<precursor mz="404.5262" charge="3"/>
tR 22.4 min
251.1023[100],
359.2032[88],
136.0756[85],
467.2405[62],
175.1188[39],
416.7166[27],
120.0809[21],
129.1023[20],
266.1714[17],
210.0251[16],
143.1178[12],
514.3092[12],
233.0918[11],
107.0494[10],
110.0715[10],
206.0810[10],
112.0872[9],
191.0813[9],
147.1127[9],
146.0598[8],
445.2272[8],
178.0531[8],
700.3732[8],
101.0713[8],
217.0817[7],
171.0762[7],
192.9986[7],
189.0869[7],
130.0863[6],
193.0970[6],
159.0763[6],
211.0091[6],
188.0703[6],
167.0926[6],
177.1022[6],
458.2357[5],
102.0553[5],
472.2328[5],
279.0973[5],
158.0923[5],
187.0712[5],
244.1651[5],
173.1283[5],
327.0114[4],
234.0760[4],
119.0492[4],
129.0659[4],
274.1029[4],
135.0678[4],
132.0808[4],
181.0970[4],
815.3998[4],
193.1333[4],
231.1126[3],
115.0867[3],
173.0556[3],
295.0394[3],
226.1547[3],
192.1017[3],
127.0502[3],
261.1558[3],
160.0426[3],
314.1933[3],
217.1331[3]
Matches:
1) DYTDGESLRR, probability 99%
PTMs: none
Calculated mass: 1210.5578 Da
Matched intensity: 64%
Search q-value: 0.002
Observed mass: 1210.557 Da
Peak annotations:
251.1023[100] (a2+),
359.2032[88] (y6++),
136.0756[85] (Y immonium),
467.2405[62] (y8++),
175.1188[39] (y1+),
416.7166[27] (y7++),
120.0809[21] (unassigned),
129.1023[20] (unassigned),
266.1714[17] (y4++),
210.0251[16] (unassigned),
143.1178[12] (unassigned),
514.3092[12] (y4-NH3+),
233.0918[11] (unassigned),
107.0494[10] (unassigned),
110.0715[10] (unassigned),
206.0810[10] (unassigned),
112.0872[9] (R-NH3 immonium),
191.0813[9] (unassigned),
147.1127[9] (unassigned),
146.0598[8] (unassigned),
445.2272[8] (unassigned),
178.0531[8] (unassigned),
700.3732[8] (y6-NH3+),
101.0713[8] (unassigned),
217.0817[7] (internal TD),
171.0762[7] (unassigned),
192.9986[7] (unassigned),
189.0869[7] (internal TD-CO),
130.0863[6] (unassigned),
193.0970[6] (unassigned),
159.0763[6] (internal GE-CO),
211.0091[6] (unassigned),
188.0703[6] (unassigned),
167.0926[6] (unassigned),
177.1022[6] (unassigned),
458.2357[5] (y8-H2O++),
102.0553[5] (E immonium),
472.2328[5] (unassigned),
279.0973[5] (b2+),
158.0923[5] (y1-NH3+),
187.0712[5] (internal GE),
244.1651[5] (unassigned),
173.1283[5] (unassigned),
327.0114[4] (unassigned),
234.0760[4] (unassigned),
119.0492[4] (unassigned),
129.0659[4] (unassigned),
274.1029[4] (internal TDG),
135.0678[4] (unassigned),
132.0808[4] (unassigned),
181.0970[4] (unassigned),
815.3998[4] (y7-NH3+),
193.1333[4] (unassigned),
231.1126[3] (unassigned),
115.0867[3] (unassigned),
173.0556[3] (internal DG),
295.0394[3] (unassigned),
226.1547[3] (unassigned),
192.1017[3] (unassigned),
127.0502[3] (unassigned),
261.1558[3] (unassigned),
160.0426[3] (unassigned),
314.1933[3] (y2-NH3+),
217.1331[3] (unassigned)

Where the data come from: Sample source (organism): Macrostomum lignano. Sample details: strain: DV1; material: adhesive footprints. The proteins were cleaved with trypsin. The mass spectrometer used was Q Exactive, with HCD as the fragmentation method.